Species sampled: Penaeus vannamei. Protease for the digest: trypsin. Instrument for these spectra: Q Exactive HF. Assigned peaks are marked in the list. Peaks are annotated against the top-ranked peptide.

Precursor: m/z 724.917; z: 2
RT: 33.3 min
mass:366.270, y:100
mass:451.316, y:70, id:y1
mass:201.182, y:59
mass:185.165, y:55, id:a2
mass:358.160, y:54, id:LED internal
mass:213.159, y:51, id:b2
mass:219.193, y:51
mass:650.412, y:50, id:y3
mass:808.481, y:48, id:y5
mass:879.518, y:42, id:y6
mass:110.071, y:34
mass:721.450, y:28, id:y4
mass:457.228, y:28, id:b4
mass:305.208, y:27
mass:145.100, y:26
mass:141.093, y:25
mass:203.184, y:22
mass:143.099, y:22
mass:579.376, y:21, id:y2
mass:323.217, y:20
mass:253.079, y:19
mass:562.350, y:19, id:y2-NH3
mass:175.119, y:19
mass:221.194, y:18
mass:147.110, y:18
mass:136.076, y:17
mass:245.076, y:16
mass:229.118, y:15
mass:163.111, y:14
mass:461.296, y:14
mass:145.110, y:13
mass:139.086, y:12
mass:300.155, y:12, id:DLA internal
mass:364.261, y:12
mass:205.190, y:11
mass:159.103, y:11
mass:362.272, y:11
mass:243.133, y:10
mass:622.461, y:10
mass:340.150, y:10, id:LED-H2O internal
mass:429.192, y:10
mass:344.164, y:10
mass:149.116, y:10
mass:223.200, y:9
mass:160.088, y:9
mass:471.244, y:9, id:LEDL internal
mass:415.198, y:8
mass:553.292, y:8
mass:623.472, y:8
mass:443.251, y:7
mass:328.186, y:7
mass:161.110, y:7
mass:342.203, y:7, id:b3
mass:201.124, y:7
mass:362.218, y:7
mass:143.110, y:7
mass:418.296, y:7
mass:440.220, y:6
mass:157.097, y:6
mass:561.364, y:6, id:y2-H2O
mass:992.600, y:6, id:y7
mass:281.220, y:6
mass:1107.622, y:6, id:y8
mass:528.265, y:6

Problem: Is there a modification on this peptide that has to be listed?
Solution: Yes. The peptide carries the following: an iTRAQ 8-plex tag on K11.

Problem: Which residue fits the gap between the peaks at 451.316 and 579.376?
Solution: Taking the difference yields 128.060, in agreement with glutamine (Q), residue mass 128.059.

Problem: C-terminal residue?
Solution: Lysine, written K.

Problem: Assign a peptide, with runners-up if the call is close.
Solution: VLEDLASAAQK[+304.2054]
Assignment confidence: 99%

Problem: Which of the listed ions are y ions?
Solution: y1, y2, y3, y4, y5, y6, y7 and y8.